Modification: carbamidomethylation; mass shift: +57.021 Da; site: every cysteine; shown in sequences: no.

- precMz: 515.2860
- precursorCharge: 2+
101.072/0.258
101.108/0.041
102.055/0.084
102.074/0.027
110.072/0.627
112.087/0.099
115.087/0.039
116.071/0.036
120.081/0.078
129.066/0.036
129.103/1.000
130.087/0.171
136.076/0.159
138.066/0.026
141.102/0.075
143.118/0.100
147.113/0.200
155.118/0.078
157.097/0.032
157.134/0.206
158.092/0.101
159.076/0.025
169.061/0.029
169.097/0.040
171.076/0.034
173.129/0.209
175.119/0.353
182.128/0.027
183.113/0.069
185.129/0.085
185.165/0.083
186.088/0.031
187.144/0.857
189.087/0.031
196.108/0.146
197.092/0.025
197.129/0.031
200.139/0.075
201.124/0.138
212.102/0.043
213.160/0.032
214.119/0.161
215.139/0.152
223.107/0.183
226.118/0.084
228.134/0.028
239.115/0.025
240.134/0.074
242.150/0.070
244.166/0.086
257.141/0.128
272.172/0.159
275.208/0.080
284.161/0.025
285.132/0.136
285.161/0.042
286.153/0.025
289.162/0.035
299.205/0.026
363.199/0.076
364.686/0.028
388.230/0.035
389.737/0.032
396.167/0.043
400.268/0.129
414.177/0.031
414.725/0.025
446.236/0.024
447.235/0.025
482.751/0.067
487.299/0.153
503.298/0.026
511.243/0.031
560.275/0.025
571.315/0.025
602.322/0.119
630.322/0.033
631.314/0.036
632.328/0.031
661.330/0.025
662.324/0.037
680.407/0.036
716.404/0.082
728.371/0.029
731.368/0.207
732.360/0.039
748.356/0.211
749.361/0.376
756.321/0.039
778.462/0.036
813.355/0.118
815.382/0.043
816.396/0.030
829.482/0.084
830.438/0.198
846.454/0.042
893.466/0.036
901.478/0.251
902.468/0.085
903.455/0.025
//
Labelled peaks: 175.119: y1, 289.162: y3, 388.230: y4, 487.299: y5, 602.322: y6, 731.368: y7, 830.438: y8, 901.478: y9, 200.139: b2, 299.205: b3, 158.092: y1-NH3, 182.128: b2-H2O, 183.113: b2-NH3, 101.108: a1, 102.055: imm(E), 112.087: imm(R-NH3)
Match: KAVEDVVGGR (99%)
Modified residues: none; Elemental formula: C43H76N14O15; Theoretical neutral mass: 1028.5615 Da; Precursor error: -3.9 ppm; Share of listed intensity explained: 18%; Cleavages seen: 8 of 9; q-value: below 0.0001; From protein: N-acetyltransferase B complex non catalytic subunit (NCU02218, Q7S4H5); Protein positions: 990-999; Taxon: Neurospora crassa; Neutral mass: 1028.557 Da; Order not fixed by the main ion series: none

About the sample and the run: The sample is from Neurospora crassa. Conditions of this sample: strain: FGSC 2489; genotype: wild type; medium: Vogel's salts, pre-grown on 2% sucrose; treatment: D-galacturonic acid + L-rhamnose; dose: 1 mM each; time: 2 minute. The sample was digested using trypsin. Instrument used: Q Exactive.